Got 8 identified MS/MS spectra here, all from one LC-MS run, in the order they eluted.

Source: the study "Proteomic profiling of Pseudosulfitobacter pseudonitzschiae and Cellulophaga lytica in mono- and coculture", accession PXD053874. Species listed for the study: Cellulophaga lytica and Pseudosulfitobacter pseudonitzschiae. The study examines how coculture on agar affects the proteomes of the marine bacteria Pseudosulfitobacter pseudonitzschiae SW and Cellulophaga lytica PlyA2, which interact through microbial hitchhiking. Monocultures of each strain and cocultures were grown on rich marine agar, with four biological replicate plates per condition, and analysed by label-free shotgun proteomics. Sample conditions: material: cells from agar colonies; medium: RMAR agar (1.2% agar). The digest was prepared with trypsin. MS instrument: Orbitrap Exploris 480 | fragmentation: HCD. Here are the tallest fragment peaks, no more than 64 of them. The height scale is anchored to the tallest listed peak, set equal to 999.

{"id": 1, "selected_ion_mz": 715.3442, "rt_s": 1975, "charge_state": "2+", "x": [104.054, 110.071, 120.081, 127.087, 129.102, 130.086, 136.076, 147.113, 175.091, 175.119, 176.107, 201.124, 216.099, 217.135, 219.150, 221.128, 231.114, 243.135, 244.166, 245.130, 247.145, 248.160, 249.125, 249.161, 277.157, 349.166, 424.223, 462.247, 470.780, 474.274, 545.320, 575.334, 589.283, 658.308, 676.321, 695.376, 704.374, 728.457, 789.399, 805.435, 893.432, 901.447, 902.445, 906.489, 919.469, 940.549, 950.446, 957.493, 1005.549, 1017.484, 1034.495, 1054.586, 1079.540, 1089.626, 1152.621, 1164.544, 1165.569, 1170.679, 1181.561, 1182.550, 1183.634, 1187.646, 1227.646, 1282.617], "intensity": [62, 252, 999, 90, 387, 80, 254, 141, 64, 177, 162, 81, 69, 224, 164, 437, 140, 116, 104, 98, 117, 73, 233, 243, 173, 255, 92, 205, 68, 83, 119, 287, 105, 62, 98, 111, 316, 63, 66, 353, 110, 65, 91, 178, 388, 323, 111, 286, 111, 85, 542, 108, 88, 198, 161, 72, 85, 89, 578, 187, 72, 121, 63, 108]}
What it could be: {"FTFDNTELIC[+71.0371]R": 0.90}
Explained peaks: 120.081: immonium F, 1181.561: y9, 1034.495: y8, 221.128: a2, 919.469: y7, 805.435: y6, 704.374: y5, 575.334: y4, 349.166: y2, 249.125: b2, 462.247: y3, 175.119: y1, 231.114: b2-H2O, 243.135: int EL, 1282.617: y10, 902.445: y7-NH3, 1017.484: y8-NH3, 1164.544: y9-NH3, 216.099: int NT, 901.447: y7-H2O

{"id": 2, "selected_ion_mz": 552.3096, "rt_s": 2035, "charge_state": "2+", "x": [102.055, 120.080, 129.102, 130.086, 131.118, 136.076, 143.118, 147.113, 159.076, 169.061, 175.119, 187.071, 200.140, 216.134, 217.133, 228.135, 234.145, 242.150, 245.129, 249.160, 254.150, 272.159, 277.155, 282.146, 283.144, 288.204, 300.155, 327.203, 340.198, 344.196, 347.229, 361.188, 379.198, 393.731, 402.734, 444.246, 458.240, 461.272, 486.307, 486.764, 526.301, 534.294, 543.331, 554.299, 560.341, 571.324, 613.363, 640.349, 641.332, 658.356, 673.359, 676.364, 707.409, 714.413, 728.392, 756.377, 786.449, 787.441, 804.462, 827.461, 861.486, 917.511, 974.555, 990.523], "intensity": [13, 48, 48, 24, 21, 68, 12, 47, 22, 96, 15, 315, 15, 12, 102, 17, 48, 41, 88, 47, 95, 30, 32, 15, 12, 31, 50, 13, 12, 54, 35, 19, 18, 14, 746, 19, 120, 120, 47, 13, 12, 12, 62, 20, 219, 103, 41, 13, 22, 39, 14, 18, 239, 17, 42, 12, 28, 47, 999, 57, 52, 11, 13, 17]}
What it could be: {"EGIPFVNLSK": 0.99}
Explained peaks: 804.462: y7, 402.734: y7^2, 187.071: b2, 707.409: y6, 560.341: y5, 461.272: y4, 458.240: int PFVN, 571.324: int PFVNL, 217.133: int PF-CO, 169.061: b2-H2O, 245.129: int PF, 344.196: int PFV, 300.155: b3, 120.080: immonium F, 234.145: y2, 129.102: y1-H2O, 787.441: y7-NH3, 147.113: y1, 658.356: int PFVNLS, 347.229: y3, 272.159: a3, 786.449: y7-H2O, 130.086: y1-NH3, 159.076: a2, 444.246: y4-NH3, 361.188: int FVN, 379.198: b4-H2O, 228.135: int NL, 200.140: int NL-CO, 282.146: b3-H2O, 393.731: y7-H2O^2, 327.203: int VNL, 102.055: a1, 216.134: y2-H2O

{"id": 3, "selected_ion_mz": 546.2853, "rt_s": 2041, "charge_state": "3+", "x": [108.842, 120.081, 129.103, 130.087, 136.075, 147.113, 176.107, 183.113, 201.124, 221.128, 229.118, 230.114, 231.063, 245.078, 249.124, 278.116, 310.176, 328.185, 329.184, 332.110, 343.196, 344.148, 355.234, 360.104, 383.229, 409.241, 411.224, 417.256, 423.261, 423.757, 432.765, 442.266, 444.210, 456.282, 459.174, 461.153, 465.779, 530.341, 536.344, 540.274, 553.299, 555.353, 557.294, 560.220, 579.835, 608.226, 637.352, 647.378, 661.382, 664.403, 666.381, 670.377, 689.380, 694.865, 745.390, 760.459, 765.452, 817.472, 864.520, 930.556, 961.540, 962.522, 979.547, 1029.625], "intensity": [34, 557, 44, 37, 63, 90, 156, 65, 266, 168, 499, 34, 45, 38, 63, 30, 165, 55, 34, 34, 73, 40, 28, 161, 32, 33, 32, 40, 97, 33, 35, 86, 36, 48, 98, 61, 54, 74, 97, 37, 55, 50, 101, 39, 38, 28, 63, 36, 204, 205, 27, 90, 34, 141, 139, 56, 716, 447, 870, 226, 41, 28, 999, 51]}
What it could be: {"FTDDEVIGVMLNRK": 0.99}
Explained peaks: 120.081: immonium F, 817.472: y7, 930.556: y8, 661.382: y5, 221.128: a2, 360.104: int DDE, 694.865: y12^2, 745.390: y13^2, 459.174: int DDEV, 147.113: y1, 530.341: y4, 249.124: b2, 637.352: y11^2, 461.153: int TDDE, 760.459: y6, 465.779: y8^2, 1029.625: y9, 129.103: y1-H2O, 344.148: int DEV, 417.256: y3, 579.835: y10^2, 130.087: y1-NH3, 332.110: int TDD, 409.241: y7^2, 608.226: b5

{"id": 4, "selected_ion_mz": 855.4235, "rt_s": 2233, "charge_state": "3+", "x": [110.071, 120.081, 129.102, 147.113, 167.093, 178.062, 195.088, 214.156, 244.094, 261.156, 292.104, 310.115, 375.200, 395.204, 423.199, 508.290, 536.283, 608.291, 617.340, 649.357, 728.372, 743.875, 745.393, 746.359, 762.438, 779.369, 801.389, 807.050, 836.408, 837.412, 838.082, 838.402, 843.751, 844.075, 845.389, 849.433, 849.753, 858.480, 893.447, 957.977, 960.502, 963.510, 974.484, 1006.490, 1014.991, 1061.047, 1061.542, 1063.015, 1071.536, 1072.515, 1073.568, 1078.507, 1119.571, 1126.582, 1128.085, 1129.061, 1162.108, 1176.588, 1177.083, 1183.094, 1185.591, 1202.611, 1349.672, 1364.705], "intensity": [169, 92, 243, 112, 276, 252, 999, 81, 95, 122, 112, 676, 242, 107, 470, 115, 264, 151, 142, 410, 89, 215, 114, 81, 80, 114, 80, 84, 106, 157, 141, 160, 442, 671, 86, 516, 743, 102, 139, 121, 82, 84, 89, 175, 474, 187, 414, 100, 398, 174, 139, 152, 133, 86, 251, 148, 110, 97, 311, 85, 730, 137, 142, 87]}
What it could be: {"GHDLINELADHFENTLQNKNNK": 0.99}
Explained peaks: 195.088: b2, 849.753: precursor-NH3^3, 1185.591: y20^2, 310.115: b3, 1014.991: y17^2, 423.199: b4, 1071.536: y18^2, 1177.083: y20-NH3^2, 167.093: a2, 536.283: b5, 1128.085: y19^2, 129.102: y1-H2O, 375.200: y3, 743.875: y12^2, 1006.490: y17-NH3^2, 110.071: immonium H, 1078.507: b10, 608.291: b11^2, 617.340: y5, 1349.672: y11, 1073.568: y9, 893.447: y15^2, 1202.611: y10, 1119.571: y19-NH3^2, 261.156: y2, 957.977: y16^2, 508.290: a5, 745.393: y6, 779.369: b7, 292.104: b3-H2O, 147.113: y1, 395.204: a4, 858.480: y7, 1063.015: y18-NH3^2, 1176.588: y20-H2O^2, 244.094: int NE, 120.081: immonium F, 728.372: y6-NH3, 845.389: b15-NH3^2, 801.389: y13^2

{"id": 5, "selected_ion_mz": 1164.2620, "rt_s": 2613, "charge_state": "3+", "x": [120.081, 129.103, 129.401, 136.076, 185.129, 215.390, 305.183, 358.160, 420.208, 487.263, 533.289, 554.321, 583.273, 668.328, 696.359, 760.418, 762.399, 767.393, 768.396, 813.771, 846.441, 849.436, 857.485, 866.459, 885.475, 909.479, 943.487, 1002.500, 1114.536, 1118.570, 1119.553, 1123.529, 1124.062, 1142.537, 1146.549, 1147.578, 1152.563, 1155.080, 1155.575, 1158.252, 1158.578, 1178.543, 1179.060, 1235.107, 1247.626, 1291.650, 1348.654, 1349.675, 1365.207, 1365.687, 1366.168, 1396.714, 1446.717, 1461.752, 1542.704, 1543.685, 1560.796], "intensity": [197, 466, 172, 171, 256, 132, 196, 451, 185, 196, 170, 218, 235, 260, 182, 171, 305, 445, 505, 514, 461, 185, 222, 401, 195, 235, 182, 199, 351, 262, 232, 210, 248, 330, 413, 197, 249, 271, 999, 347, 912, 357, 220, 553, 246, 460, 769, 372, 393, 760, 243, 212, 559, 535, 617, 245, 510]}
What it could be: {"ELDLKYFLLENNDDALTNFDHLKLENPTR": 0.90}
Explained peaks: 1158.578: precursor-NH3^3, 1446.717: y24^2, 1235.107: y21^2, 1291.650: y22^2, 358.160: b3, 1365.207: y23^2, 1178.543: y20^2, 1158.252: precursor-H2O^3, 762.399: b6, 909.479: b7, 857.485: y7, 554.321: y9^2, 120.081: immonium F, 487.263: y4, 849.436: y14^2, 136.076: immonium Y

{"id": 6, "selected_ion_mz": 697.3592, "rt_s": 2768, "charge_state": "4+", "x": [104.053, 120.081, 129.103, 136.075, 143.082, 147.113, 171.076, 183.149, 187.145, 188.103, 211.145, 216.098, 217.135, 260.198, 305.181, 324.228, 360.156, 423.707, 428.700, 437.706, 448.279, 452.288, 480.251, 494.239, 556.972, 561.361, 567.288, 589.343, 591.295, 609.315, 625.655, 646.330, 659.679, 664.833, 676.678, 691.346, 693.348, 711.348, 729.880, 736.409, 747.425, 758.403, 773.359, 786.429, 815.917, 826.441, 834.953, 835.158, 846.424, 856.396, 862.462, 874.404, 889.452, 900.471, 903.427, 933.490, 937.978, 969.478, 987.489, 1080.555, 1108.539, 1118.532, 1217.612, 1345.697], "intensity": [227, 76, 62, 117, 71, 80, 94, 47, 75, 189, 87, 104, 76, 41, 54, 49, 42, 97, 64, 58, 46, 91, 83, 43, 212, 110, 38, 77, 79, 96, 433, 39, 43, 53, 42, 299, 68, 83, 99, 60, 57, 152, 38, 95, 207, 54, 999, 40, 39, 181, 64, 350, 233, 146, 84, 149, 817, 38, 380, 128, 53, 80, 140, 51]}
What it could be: {"TLSHQGSYLMPLLQHFADADLSTLK": 0.99}
Explained peaks: 834.953: y15^2, 987.489: b9, 874.404: b8, 104.053: immonium M, 556.972: y15^3, 856.396: b8-H2O, 933.490: y9, 900.471: y16^2, 1217.612: y11, 1080.555: y10, 136.075: immonium Y, 561.361: y5, 729.880: y13^2, 609.315: y11^2, 786.429: y14^2, 452.288: int PLLQ, 211.145: int PL, 711.348: b7, 147.113: y1, 1118.532: b10, 589.343: int PLLQH, 120.081: immonium F, 187.145: a2, 862.462: y8, 428.700: b8-H2O^2, 129.103: y1-H2O, 736.409: int PLLQHF, 437.706: b8^2, 747.425: y7, 826.441: y15-NH3^2, 664.833: b12^2, 1345.697: y12, 324.228: int PLL, 183.149: int PL-CO, 448.279: y4, 494.239: b9^2, 260.198: y2, 969.478: b9-H2O, 567.288: b5

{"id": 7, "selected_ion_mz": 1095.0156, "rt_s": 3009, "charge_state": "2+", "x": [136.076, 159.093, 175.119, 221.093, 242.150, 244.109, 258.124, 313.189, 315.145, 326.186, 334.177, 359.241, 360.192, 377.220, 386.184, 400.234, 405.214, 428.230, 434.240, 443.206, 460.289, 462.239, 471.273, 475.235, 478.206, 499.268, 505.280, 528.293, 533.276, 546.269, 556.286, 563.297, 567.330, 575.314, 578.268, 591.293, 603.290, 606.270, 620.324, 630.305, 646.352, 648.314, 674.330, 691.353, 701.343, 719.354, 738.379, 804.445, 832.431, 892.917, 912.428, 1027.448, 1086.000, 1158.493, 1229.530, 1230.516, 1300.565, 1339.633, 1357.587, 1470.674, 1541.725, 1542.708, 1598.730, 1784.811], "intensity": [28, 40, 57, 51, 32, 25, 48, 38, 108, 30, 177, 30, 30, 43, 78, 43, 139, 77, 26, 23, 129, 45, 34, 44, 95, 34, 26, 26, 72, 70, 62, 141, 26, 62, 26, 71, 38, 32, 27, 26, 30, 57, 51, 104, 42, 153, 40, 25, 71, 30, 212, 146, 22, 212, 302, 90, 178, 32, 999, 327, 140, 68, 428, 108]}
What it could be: {"YGIAWGAIGAAMDC[+71.0371]YDTALR": 0.90}
Explained peaks: 1357.587: y12, 1598.730: y15, 1470.674: y13, 1229.530: y10, 1158.493: y9, 912.428: y7, 1300.565: y11, 334.177: b3, 719.354: b7, 1027.448: y8, 563.297: a5, 405.214: b4, 460.289: y4, 1784.811: y16, 315.145: int AWG, 691.353: a7, 386.184: int AWGA, 428.230: int GIAW, 832.431: b8, 591.293: b5, 575.314: y5, 648.314: b6, 175.119: y1, 221.093: b2, 258.124: int AW, 377.220: a4, 701.343: b7-H2O, 738.379: y6, 159.093: immonium W, 313.189: int AIGA, 242.150: int GIA, 606.270: y10-H2O^2, 892.917: y16^2, 359.241: y3, 136.076: immonium Y, 620.324: a6, 630.305: b6-H2O, 804.445: a8, 244.109: int WG, 1086.000: precursor-H2O^2

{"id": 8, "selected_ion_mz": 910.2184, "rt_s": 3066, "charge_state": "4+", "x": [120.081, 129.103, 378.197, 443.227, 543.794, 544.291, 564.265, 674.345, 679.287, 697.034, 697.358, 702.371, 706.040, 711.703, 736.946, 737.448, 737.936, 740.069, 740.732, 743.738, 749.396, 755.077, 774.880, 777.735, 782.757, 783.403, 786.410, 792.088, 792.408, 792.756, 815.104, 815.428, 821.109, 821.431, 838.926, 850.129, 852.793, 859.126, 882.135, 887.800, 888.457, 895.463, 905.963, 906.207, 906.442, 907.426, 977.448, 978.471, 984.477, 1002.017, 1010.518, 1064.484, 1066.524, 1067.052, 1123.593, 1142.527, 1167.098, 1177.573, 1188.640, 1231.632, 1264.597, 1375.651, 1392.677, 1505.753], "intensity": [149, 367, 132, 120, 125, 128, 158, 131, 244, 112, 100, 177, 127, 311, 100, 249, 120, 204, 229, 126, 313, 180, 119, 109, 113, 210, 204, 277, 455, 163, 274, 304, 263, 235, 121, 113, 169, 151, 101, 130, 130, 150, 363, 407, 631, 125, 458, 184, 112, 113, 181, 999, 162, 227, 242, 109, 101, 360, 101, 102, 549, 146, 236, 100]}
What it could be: {"KAQDAITAMRPYSDKLTELLQSLSANLDADSGSK": 0.90}
Explained peaks: 1064.484: y11, 1264.597: y13, 977.448: y10, 906.207: precursor-NH3^4 13C, 129.103: y1-H2O, 905.963: precursor-NH3^4, 1177.573: y12, 749.396: b20^3, 711.703: b19^3, 792.088: b21^3, 821.109: b22^3, 679.287: y7, 1123.593: b20^2, 1392.677: y14, 1067.052: b19^2, 1010.518: b18^2, 564.265: y6, 895.463: b16^2, 1375.651: y14-NH3, 378.197: y4, 887.800: b24^3, 544.291: b10^2 13C, 543.794: b10^2, 838.926: b15^2, 443.227: b4, 774.880: b14^2, 1002.017: b18-NH3^2, 1505.753: y15, 697.358: y20^3